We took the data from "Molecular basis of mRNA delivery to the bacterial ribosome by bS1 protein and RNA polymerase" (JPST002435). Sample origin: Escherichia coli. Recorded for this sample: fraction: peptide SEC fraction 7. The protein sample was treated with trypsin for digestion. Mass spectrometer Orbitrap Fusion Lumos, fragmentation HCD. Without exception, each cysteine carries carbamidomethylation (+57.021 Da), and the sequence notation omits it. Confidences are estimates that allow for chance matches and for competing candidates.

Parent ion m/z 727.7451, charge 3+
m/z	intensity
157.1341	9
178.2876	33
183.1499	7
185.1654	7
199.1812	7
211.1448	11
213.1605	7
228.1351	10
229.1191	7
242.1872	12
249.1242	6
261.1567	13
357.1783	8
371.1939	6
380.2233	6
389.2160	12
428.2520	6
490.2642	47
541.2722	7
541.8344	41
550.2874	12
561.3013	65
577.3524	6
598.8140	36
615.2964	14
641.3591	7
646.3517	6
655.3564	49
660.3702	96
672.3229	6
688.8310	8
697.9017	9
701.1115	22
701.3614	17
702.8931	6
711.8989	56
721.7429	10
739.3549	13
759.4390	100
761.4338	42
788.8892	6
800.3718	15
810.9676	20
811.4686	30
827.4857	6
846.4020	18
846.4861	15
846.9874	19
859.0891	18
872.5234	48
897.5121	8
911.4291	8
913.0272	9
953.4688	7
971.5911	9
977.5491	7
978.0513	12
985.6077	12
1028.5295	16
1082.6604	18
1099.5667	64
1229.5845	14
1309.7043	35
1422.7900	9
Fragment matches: internal PL-CO at 183.1499 | internal IV-CO at 185.1654 | internal PL at 211.1448 | internal IV at 213.1605 | b3 at 228.1351 | internal VE at 229.1191 | internal KL at 242.1872 | y3 at 261.1567 | b4 at 357.1783 | y8++ at 380.2233 | y4 at 389.2160 | y9-NH3++ at 428.2520 | y5 at 490.2642 | y11++ at 541.8344 | b11++ at 550.2874 | y6 at 561.3013 | y12++ at 577.3524 | b12++ at 598.8140 | b13-H2O++ at 646.3517 | b13++ at 655.3564 | y7 at 660.3702 | b7 at 672.3229 | b14-H2O++ at 702.8931 | b14++ at 711.8989 | prec-H2O+++ at 721.7429 | y8 at 759.4390 | b15++ at 761.4338 | b16++ at 810.9676 | b16++ isotope at 811.4686 | b17++ at 846.4861 | b17++ isotope at 846.9874 | y9 at 872.5234 | y18++ at 913.0272 | y19++ at 977.5491 | y19++ isotope at 978.0513 | y10 at 985.6077 | b10 at 1028.5295 | y11 at 1082.6604 | b11 at 1099.5667 | b13 at 1309.7043 | b14 at 1422.7900
Hits:
  GAVETAE[Methyl]KLDAPLIVVATQGGK: 70%
  GAVE[Methyl]TAEKLDAPLIVVATQGGK: 10%
  GAVETAEKLD[Methyl]APLIVVATQGGK: 5%
The peaks do not settle the modification site.
Organism: Escherichia coli | Precursor neutral mass: 2180.213 Da